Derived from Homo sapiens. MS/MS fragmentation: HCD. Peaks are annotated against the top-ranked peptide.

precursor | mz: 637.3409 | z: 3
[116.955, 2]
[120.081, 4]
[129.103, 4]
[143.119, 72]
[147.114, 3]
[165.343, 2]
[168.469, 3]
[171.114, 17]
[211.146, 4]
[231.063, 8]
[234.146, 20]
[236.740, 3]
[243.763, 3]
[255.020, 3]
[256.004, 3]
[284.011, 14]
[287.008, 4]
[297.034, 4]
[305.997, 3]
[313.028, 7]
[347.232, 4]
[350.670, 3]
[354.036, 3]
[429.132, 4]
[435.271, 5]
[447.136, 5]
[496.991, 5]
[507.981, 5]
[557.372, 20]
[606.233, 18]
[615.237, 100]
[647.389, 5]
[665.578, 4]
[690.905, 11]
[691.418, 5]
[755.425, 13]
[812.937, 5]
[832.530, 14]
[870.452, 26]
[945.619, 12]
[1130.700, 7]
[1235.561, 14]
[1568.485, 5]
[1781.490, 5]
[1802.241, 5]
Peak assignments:
| m/z | ion |
|---|---|
| 147.114 | y1 +K |
| 234.146 | y2 +S |
| 347.232 | y3 +I |
| 557.372 | y5 +PI |
| 832.530 | y7 +FK |
| 945.619 | y8 +I |
| 1130.700 | y10 +GQ |
| 647.389 | y11^2 +Y |
| 690.905 | y12^2 +S |
| 755.425 | y13^2 +E |
| 812.937 | y14^2 +D |
| 870.452 | y15^2 +D |
| 171.114 | b2 +GI |
| 129.103 | y1-H2O |
| 143.119 | a2 |
| 211.146 | internal PI |
| 231.063 | internal DD |
| 447.136 | internal DDES |
| 120.081 | immonium F |
Rank 1: GIDDESYGQIFKPIISK - firm, 99%
Molecular formula: C87H136N20O28
Monoisotopic mass: 1908.9833 Da
Protein's organism: Homo sapiens
Observed mass: 1909.001 Da